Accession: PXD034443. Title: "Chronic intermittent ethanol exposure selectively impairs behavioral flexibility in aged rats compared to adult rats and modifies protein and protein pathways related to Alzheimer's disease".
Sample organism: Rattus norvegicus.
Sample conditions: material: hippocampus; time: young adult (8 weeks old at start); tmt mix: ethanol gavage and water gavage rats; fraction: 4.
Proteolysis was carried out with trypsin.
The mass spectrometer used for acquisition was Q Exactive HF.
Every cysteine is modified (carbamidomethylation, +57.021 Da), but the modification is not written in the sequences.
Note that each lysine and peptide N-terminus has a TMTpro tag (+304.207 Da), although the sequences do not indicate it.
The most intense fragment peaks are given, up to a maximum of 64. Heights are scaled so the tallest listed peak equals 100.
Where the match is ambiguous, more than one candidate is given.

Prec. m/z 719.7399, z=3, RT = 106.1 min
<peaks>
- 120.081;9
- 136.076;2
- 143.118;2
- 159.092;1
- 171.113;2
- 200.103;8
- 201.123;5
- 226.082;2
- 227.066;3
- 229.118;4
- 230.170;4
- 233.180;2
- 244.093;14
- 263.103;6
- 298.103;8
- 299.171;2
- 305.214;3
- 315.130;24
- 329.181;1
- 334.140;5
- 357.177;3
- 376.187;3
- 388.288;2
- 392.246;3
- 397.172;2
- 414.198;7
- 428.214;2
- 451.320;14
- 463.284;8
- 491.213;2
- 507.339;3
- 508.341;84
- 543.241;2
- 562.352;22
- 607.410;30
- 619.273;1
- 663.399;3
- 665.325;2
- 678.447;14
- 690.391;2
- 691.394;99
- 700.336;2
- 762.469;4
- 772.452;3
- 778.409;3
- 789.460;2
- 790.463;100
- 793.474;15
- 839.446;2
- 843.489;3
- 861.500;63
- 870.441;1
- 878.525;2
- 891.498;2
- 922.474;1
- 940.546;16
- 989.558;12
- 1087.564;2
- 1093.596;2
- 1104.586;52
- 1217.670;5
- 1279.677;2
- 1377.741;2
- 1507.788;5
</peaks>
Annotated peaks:
imm. F 120.081
int AV-28 143.118
int AV 171.113
int AQ 200.103
int VE-28 201.123
int VE 229.118
int QD 244.093
int FD 263.103
int VAQ 299.171
tag ion 305.214
int AQD 315.130
int FDA 334.140
int QDI 357.177
int DIF 376.187
b1 392.246
int VAQD 414.198
int EVAQ 428.214
y1 451.320
b2 463.284
int DIFD 491.213
y2 508.341
b3 562.352
y3 607.410
a4 663.399
y4 678.447
b4 691.394
a5 762.469
b5-18 772.452
b5 790.463
y5 793.474
y13-17^2 839.446
b6-18 843.489
b6 861.500
y6 940.546
b7 989.558
b8-17 1087.564
b8 1104.586
b9 1217.670
y9-17 1279.677
Candidates, best first:
#1 SAVEVAQDIFDAVGK (99%)
Modified residues: only the fixed ones | Calculated mass: 2156.1974 Da | Share of listed intensity explained: 92% | Backbone bonds with an ion: 14 of 14 | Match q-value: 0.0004 | Precursor neutral mass: 2156.198 Da | Residues whose order the peaks leave open: none